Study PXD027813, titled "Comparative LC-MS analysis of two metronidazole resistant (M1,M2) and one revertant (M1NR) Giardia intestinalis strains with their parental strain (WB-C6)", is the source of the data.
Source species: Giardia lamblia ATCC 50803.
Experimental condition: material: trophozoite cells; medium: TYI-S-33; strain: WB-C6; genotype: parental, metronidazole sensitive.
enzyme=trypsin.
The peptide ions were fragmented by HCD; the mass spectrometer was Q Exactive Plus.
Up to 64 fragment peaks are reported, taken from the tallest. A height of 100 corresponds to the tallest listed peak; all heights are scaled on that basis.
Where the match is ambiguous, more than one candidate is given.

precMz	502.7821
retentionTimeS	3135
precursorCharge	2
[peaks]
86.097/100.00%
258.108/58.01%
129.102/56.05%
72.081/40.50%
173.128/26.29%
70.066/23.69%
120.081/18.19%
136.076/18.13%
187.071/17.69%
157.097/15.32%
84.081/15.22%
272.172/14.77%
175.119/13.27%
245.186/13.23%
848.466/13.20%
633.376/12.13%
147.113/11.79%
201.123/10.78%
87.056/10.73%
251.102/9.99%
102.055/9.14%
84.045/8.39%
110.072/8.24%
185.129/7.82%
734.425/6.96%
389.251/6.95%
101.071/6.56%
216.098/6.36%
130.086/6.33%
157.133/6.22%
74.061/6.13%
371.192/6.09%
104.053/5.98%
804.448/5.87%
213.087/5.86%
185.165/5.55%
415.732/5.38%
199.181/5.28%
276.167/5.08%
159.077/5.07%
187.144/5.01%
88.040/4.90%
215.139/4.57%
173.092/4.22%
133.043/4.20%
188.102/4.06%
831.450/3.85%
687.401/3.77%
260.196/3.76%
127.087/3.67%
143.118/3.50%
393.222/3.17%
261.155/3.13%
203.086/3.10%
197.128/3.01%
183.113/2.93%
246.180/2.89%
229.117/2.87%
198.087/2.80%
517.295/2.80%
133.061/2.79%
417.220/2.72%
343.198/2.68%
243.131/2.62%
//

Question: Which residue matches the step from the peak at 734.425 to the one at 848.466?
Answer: The observed gap, 114.041, agrees with the residue mass of asparagine (N), 114.043.

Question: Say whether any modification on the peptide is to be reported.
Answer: No, none.

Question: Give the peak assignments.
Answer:
y1 +R 175.119
y2 +T 276.167
y3 +L 389.251
y5 +ML 633.376
y6 +T 734.425
y7 +N 848.466
b2 +GV 157.097
y7-H2O++ 415.732
a2 129.102
internal LT-CO 187.144
internal NT-CO 188.102
internal LT-H2O 197.128
internal NT-H2O 198.087
internal LT 215.139
internal NT 216.098
imm(V) 72.081
imm(T) 74.061
imm(L/I) 86.097
imm(N) 87.056
imm(M) 104.053

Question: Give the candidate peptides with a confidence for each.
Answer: GVNTMLLTR
Reliability: 99%

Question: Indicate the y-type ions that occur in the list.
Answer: y1, y2, y3, y5, y6 and y7.